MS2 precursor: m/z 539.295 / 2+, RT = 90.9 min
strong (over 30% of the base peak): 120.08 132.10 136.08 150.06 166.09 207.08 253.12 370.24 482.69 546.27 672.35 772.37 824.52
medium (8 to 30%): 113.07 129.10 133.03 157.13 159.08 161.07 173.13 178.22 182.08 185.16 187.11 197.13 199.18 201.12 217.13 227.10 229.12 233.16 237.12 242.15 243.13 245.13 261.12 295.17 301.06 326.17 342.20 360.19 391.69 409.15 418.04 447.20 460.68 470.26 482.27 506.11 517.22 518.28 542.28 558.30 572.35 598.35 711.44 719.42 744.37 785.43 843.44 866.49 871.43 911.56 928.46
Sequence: LLDEAIQYL (confidence 0.90)
Modifications: none
Monoisotopic mass: 1076.5754 Da
Intensity explained: 10%
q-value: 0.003
From protein: Ubiquitin conjugation factor E4 A (UBE4A, Q14139)
Protein positions: 798-806
Organism: Homo sapiens
Annotated peaks:
Y immonium: 136.08
y1: 132.10
y2: 295.17
b5: 542.28
a2: 199.18
b3: 342.20

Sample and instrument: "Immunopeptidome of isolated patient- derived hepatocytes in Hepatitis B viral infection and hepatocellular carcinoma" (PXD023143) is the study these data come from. Source organism: Homo sapiens. Recorded for this sample: extract: HLA-I bound peptides (immunoprecipitation). Was there a digestion step? No, the peptides were measured without protease treatment. Mass spectrometer: Orbitrap Fusion Lumos. Fragmentation method: HCD.